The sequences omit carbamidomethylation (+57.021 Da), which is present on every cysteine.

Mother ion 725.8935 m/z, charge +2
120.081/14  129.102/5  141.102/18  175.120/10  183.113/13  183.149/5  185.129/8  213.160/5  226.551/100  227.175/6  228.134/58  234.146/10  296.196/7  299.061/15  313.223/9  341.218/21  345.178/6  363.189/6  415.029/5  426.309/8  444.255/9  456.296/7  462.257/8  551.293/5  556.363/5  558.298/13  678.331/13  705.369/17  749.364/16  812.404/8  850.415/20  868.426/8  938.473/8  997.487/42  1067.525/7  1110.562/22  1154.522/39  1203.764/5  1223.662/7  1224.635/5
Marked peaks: y2 +SK at 234.146; y3 +E at 363.189; y4 +V at 462.257; y6 +SE at 678.331; y7 +A at 749.364; y8 +T at 850.415; y9 +F at 997.487; y10 +L at 1110.562; y11 +L at 1223.662; b3 +GAV at 228.134; b4 +L at 341.218; y1-H2O at 129.102; y3-H2O at 345.178; a4 at 313.223; internal VL at 213.160; internal LL at 227.175; Imm-F at 120.081
Putative IDs:
- GAVLLFTASEVESK, 99%
Modified residues: none
Chemical formula: C65H107N15O22
Calculated mass: 1449.7715 Da
Share of listed intensity explained: 45%
Cleavages seen: 9 of 13
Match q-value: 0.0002
Measured neutral mass: 1449.772 Da
Stretches of unproven order: G1-V3, S9-E10, S13-K14

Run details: The sample material stems from Fomitopsis pinicola. The protein sample was treated with trypsin for digestion. Tandem mass spectra were obtained on Orbitrap Exploris 480.